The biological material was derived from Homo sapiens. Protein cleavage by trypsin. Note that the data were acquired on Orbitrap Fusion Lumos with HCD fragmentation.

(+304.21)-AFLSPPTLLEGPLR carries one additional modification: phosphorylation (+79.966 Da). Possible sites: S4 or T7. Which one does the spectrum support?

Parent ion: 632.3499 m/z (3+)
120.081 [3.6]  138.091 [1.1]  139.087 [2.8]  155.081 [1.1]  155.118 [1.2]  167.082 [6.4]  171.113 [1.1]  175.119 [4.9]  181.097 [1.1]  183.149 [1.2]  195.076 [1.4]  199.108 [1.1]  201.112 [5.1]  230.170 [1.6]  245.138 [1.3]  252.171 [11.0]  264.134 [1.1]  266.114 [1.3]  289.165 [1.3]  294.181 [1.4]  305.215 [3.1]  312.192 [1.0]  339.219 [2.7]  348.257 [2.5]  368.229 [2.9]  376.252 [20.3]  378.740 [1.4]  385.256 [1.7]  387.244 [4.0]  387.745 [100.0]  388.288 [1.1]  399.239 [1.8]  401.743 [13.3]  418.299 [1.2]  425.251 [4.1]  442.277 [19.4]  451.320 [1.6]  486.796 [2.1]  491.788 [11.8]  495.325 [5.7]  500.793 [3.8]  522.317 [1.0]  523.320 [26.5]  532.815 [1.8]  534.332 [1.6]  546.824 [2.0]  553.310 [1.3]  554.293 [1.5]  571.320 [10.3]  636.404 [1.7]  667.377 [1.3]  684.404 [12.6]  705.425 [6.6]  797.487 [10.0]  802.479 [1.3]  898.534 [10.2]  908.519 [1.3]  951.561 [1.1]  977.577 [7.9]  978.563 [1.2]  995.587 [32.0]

The position is S4, as in (+304.21)-AFLS(+79.97)PPTLLEGPLR. Putting the modification on S4 matches y10^2+ at 546.824, y8 at 898.534 and y9 at 995.587; putting it on T7 does not.

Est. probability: 0.99
Labelled peaks: y9 at 995.587, b2 at 523.320, b1 at 376.252, y4 at 442.277, y6 at 684.404, y5 at 571.320, y8 at 898.534, y7 at 797.487, y9-H2O at 977.577, b4-H3PO4 at 705.425, a2 at 495.325, y1 at 175.119, y4-NH3 at 425.251, immonium F at 120.081, whole tag at 305.215, y3-NH3 at 368.229, a1 at 348.257, y10^2+ at 546.824, y3 at 385.256, b3 at 636.404, y5-NH3 at 554.293, int(PTL-H2O) at 294.181, y6-NH3 at 667.377, b5-H3PO4 at 802.479, y5-H2O at 553.310, y9-NH3 at 978.563, int(GP) at 155.081, int(PT) at 199.108, int(PT-CO) at 171.113, int(PT-H2O) at 181.097, int(PTL) at 312.192